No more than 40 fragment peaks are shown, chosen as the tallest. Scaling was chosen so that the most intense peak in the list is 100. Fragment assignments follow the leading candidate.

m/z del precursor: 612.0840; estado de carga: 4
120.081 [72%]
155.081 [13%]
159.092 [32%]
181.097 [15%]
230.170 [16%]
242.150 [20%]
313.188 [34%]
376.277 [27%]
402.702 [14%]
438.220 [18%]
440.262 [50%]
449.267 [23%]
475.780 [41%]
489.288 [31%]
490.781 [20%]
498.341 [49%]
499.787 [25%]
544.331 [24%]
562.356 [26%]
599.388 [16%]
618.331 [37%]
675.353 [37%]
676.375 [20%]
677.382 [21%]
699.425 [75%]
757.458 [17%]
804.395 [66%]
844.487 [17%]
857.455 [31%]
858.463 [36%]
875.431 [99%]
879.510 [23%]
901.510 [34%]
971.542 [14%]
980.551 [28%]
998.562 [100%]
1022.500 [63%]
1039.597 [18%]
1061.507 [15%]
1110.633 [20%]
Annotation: y4+ at 498.341 | y5+ +T at 599.388 | y7+ +GT at 757.458 | y8+ +S at 844.487 | y9+ +G at 901.510 | y10+ +P at 998.562 | y10++ at 499.787 | b3+ +[TMT6plex]-STA at 489.288 | b4+ +E at 618.331 | b5+ +G at 675.353 | b6+ +E at 804.395 | b7+ +A at 875.431 | b8+ +F at 1022.500 | y10-H2O+ at 980.551 | y10-H2O++ at 490.781 | int(PG) at 155.081 | int(IQ) at 242.150 | int(IQA) at 313.188 | imm. F at 120.081 | intact tag at 230.170
Suggested sequence: [TMT6plex]-STAEGEAFIQALPGSGTTPLLR - 99%
Chemical formula: C105[13C]4H178N27[15N]O35; Precursor mass error: -1.8 ppm; Backbone bonds with an ion: 12 of 21; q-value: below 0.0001; From protein: Periplakin (PPL, O60437)

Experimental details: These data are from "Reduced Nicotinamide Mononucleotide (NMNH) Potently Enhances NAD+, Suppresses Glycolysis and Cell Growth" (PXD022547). This sample is of Homo sapiens origin. The peptides come from proteins digested with trypsin. Measured on Orbitrap Fusion Lumos (HCD).